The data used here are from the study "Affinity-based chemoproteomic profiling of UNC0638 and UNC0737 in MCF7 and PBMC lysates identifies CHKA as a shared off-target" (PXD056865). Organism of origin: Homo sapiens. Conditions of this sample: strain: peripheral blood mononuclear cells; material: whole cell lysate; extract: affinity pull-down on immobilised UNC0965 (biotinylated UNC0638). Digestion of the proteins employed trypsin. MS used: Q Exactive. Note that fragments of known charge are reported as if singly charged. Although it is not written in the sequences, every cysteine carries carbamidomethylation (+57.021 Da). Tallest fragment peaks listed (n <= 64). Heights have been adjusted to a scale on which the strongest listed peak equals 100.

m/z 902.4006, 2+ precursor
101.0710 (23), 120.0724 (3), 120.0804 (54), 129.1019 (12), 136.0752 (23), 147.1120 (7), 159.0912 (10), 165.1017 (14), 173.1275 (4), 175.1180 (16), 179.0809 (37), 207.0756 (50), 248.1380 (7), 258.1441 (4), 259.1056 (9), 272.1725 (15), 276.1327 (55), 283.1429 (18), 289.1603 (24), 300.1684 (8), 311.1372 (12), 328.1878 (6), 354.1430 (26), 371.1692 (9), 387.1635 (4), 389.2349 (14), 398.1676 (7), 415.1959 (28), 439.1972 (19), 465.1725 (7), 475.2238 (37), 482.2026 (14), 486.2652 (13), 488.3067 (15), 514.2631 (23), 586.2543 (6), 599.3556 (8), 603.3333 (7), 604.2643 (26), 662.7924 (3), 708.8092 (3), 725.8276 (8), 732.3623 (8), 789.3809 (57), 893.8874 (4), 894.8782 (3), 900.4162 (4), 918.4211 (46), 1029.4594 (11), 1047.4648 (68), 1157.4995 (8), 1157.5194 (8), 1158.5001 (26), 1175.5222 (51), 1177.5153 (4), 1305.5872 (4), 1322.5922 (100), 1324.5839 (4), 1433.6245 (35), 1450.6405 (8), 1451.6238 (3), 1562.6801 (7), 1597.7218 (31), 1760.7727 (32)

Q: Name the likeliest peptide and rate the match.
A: [Carbamyl]-YFQFQEEGKEGENR
Probability: 90%

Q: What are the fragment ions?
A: 101.0710 (immonium Q), 120.0804 (immonium F), 136.0752 (immonium Y), 175.1180 (y1), 179.0809 (a1), 207.0756 (b1), 248.1380 (internal-FQ-CO), 258.1441 (internal-KE), 276.1327 (internal-FQ), 289.1603 (y2), 354.1430 (b2), 465.1725 (b3-NH3), 475.2238 (y4), 482.2026 (b3), 586.2543 (y5-H2O), 604.2643 (y5), 725.8276 (y12²⁺), 732.3623 (y6), 789.3809 (y7), 893.8874 (p-NH3²⁺), 900.4162 (y8-H2O), 918.4211 (y8), 1029.4594 (y9-H2O), 1047.4648 (y9), 1157.5194 (y10-H2O), 1158.5001 (y10-NH3), 1175.5222 (y10), 1322.5922 (y11), 1433.6245 (y12-NH3), 1450.6405 (y12), 1597.7218 (y13)

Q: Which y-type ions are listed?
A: y1, y2, y4, y5, y6, y7, y8, y9, y10, y11, y12 and y13.